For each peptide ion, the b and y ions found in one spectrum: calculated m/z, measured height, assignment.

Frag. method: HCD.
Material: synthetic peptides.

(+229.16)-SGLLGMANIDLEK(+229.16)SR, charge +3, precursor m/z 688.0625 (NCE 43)
```
175.119 [42] [y1]
262.151 [12] [y2]
310.208 [23] [y3²⁺]
317.202 [26] [b1]
374.224 [50] [b2]
374.729 [5] [y4²⁺]
431.271 [83] [y5²⁺]
487.308 [95] [b3]
488.785 [4] [y6²⁺]
545.327 [4] [y7²⁺]
600.392 [40] [b4]
619.409 [11] [y3]
637.867 [5] [y9²⁺]
657.413 [100] [b5]
731.898 [5] [y11²⁺]
748.451 [6] [y4]
788.454 [33] [b6]
859.491 [18] [b7]
861.536 [22] [y5]
873.493 [3] [y14²⁺]
944.534 [5] [b14²⁺]
973.534 [15] [b8]
976.562 [15] [y6]
1086.618 [2] [b9]
1089.646 [5] [y7]
1201.645 [7] [b10]
1203.689 [6] [y8]
1274.727 [6] [y9]
1405.767 [2] [y10]
1462.789 [6] [y11]
1575.873 [2] [y12]
```

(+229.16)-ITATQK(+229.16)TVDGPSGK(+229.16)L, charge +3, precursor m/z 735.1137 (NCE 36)
```
343.254 [37] [b1]
365.737 [2] [y5²⁺]
444.302 [13] [b2]
489.360 [4] [y2]
515.339 [9] [b3]
546.381 [7] [y3]
551.355 [14] [b6²⁺]
601.879 [18] [b7²⁺]
616.387 [5] [b4]
633.413 [4] [y4]
651.413 [13] [b8²⁺]
708.927 [100] [b9²⁺]
730.466 [14] [y5]
737.438 [8] [b10²⁺]
744.445 [4] [b5]
785.964 [2] [b11²⁺]
787.488 [71] [y6]
794.477 [2] [y11²⁺]
829.480 [2] [b12²⁺]
845.001 [4] [y12²⁺]
857.991 [1] [b13²⁺]
880.520 [4] [y13²⁺]
902.514 [12] [y7]
931.043 [13] [y14²⁺]
1001.583 [6] [y8]
1101.703 [1] [b6]
1102.631 [5] [y9]
1416.846 [2] [b9]
```

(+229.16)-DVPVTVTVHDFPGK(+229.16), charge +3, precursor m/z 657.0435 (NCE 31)
```
265.679 [2] [y3²⁺]
345.197 [6] [b1]
376.276 [12] [y1]
433.297 [8] [y2]
444.266 [17] [b2]
465.256 [37] [y6²⁺]
514.790 [4] [y7²⁺]
530.350 [100] [y3]
565.314 [4] [y8²⁺]
589.343 [17] [b9²⁺]
614.848 [1] [y9²⁺]
640.387 [19] [b4]
646.856 [89] [b10²⁺]
677.418 [53] [y4]
720.390 [23] [b11²⁺]
741.434 [17] [b5]
763.432 [3] [y12²⁺]
768.917 [1] [b12²⁺]
792.445 [34] [y5]
840.503 [10] [b6]
929.504 [16] [y6]
941.551 [14] [b7]
1028.573 [2] [y7]
1040.619 [13] [b8]
1129.620 [2] [y8]
```

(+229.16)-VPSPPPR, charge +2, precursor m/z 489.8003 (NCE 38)
```
175.119 [20] [y1]
233.642 [2] [y4²⁺]
272.172 [3] [y2]
329.239 [63] [b1]
369.224 [3] [y3]
426.291 [2] [b2]
466.277 [19] [y4]
513.323 [40] [b3]
553.309 [4] [y5]
610.376 [1] [b4]
650.362 [100] [y6]
```

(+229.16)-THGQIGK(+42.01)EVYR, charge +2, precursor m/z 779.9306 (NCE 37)
```
175.119 [99] [y1]
331.218 [100] [b1]
338.182 [18] [y2]
383.724 [5] [b5²⁺]
412.235 [8] [b6²⁺]
437.251 [43] [y3]
468.277 [49] [b2]
497.288 [34] [b7²⁺]
525.298 [25] [b3]
561.809 [50] [b8²⁺]
566.293 [15] [y4]
614.825 [26] [y10²⁺]
653.357 [67] [b4]
736.399 [7] [y5]
766.441 [34] [b5]
793.420 [60] [y6]
823.462 [23] [b6]
906.504 [25] [y7]
993.568 [16] [b7]
1034.563 [13] [y8]
1091.584 [78] [y9]
1122.610 [23] [b8]
1221.679 [10] [b9]
1228.643 [46] [y10]
1384.742 [17] [b10]
```

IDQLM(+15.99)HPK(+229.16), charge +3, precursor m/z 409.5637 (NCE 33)
```
229.118 [10] [b2]
237.168 [6] [y2²⁺]
305.697 [19] [y3²⁺]
357.177 [13] [b3]
376.276 [16] [y1]
379.215 [11] [y4²⁺]
435.757 [5] [y5²⁺]
473.328 [100] [y2]
499.786 [5] [y6²⁺]
557.300 [35] [y7²⁺]
610.387 [17] [y3]
757.423 [3] [y4]
870.507 [1] [y5]
```